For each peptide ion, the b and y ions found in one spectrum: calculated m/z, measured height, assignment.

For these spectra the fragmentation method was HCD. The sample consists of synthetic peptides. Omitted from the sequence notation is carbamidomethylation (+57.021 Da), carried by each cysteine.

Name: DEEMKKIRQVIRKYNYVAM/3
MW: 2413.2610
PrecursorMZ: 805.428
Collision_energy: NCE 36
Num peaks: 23
150.058 999 y1
221.095 649 y2
245.077 939 b2
374.119 689 b3
505.160 40 b4
515.771 80 b8++
579.800 40 b9++
629.335 40 b10++
685.877 30 b11++
761.350 50 b6
763.927 60 b12++
827.466 60 y13++
827.975 90 b13++
874.434 40 b7
891.514 140 y14++
909.506 90 b14++
955.561 150 y15++
966.528 270 b15++
1021.082 120 y16++
1048.059 290 b16++
1085.603 80 y17++
1097.594 120 b17++
1133.112 50 b18++

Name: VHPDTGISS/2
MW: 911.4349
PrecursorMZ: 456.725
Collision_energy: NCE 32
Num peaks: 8
106.050 460 y1
193.082 999 y2
237.135 619 b2
404.203 50 b8++
449.214 40 b4
607.283 659 b6
720.367 430 b7
807.400 70 b8

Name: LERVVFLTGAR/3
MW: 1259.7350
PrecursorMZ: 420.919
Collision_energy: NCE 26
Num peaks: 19
175.119 70 y1
202.616 60 y4++
246.156 30 y2
249.655 20 b4++
259.158 20 y5++
299.190 50 b5++
303.178 350 y3
372.724 20 b6++
399.235 60 b3
404.225 999 y4
479.790 10 b8++
498.303 120 b4
509.811 50 y9++
517.309 340 y5
574.333 110 y10++
597.372 420 b5
664.378 170 y6
744.440 629 b6
857.524 130 b7

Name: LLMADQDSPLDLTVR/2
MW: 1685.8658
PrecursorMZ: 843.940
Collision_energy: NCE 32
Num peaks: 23
175.119 190 y1
227.175 999 b2
274.187 90 y2
358.216 220 b3
375.235 220 y3
407.245 40 y7++
429.253 70 b4
488.319 450 y4
544.280 70 b5
603.346 130 y5
672.339 20 b6
716.430 40 y6
730.856 20 y13++
787.365 30 b7
813.483 669 y7
874.398 10 b8
900.515 629 y8
1015.542 460 y9
1143.600 280 y10
1258.627 410 y11
1312.645 40 b12
1329.664 390 y12
1460.705 180 y13

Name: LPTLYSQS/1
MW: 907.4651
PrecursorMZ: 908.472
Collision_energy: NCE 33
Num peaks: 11
211.144 160 b2
234.108 90 y2
312.192 999 b3
321.140 90 y3
425.276 380 b4
484.204 30 y4
588.339 190 b5
597.288 40 y5
675.371 80 b6
795.388 110 y7
803.430 80 b7